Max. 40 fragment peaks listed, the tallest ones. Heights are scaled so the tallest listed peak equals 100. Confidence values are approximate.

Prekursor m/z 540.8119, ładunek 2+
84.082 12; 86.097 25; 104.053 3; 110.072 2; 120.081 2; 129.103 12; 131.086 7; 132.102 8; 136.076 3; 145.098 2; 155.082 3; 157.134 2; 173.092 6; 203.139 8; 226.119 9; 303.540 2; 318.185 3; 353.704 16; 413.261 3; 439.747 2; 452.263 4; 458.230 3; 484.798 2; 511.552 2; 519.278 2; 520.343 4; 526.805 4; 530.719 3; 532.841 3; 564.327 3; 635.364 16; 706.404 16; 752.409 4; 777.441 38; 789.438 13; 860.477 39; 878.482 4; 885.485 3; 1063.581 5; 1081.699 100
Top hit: APRPAAAAATAL (confidence 99%)
Chemical formula: C47H81N15O14; Theoretical neutral mass: 1079.6087 Da; Error: +0.5 ppm; Explained intensity: 48%; Bond coverage: 6 of 11; Species: Homo sapiens; Stretches of unproven order: A1-A6
Ions assigned:
- 132.102: y1
- 203.139: y2
- 564.327: b6
- 635.364: b7
- 318.185: b7 2+
- 706.404: b8
- 353.704: b8 2+
- 777.441: b9
- 878.482: b10
- 439.747: b10 2+
- 860.477: b10-H2O
- 145.098: internal AT-CO
- 155.082: internal AT-H2O
- 173.092: internal AT
- 86.097: imm(L/I)

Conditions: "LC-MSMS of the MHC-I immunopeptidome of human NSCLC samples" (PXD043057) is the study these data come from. The sample comes from Homo sapiens. The sample: material: lung tumor tissue; clinical group: non-small cell lung carcinoma; extract: MHC class I immunoprecipitation (W6/32), eluted peptides. Protease digestion: not performed. Source instrument: orbitrap.